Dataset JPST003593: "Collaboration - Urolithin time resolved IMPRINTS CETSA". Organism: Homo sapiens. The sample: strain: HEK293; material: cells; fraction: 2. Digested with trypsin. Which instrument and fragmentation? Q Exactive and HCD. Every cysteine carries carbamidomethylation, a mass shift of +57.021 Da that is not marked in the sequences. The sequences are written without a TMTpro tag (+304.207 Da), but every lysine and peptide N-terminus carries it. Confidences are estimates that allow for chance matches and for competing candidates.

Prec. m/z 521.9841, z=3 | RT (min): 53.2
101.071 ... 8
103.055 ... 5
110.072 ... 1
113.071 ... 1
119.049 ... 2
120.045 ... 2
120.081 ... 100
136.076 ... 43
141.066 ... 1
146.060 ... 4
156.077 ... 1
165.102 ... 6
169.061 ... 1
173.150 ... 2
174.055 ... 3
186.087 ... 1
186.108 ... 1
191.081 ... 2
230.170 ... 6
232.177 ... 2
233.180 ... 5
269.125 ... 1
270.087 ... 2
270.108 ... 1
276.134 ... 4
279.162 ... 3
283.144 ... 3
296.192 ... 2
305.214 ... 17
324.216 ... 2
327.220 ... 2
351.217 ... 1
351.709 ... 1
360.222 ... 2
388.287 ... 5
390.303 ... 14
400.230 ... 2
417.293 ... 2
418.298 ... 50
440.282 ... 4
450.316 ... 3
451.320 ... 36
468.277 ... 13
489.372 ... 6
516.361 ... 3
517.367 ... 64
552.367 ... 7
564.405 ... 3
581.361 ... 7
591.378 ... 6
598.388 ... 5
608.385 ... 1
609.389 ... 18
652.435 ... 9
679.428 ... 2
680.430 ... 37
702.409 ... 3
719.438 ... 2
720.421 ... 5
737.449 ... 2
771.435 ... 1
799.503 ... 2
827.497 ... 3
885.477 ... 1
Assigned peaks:
m/z 101.071: Imm-Q
m/z 120.081: Imm-F
m/z 136.076: Imm-Y
m/z 186.087: int. QG
m/z 276.134: int. FQ
m/z 296.192: y3-H2O 2+
m/z 305.214: cleaved tag
m/z 360.222: y4-H2O 2+
m/z 390.303: a1
m/z 418.298: b1
m/z 451.320: y1
m/z 489.372: a2
m/z 517.367: b2
m/z 552.367: y2
m/z 591.378: y3-H2O
m/z 609.389: y3
m/z 652.435: a3
m/z 680.430: b3
m/z 719.438: y4-H2O
m/z 720.421: y4-NH3
m/z 737.449: y4
m/z 799.503: a4
m/z 827.497: b4
Assignment: LVYFQGTK (confidence 99%)
Formula: C62[13C]14H120N12[15N]4O18
Precursor mass error: -0.8 ppm
Share of listed intensity explained: 79%
Bonds covered: 7 of 7
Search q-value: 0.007
Source protein: Dipeptidyl peptidase 9 (DPP9, Q86TI2)
Neutral mass: 1562.930 Da
Stretches of unproven order: none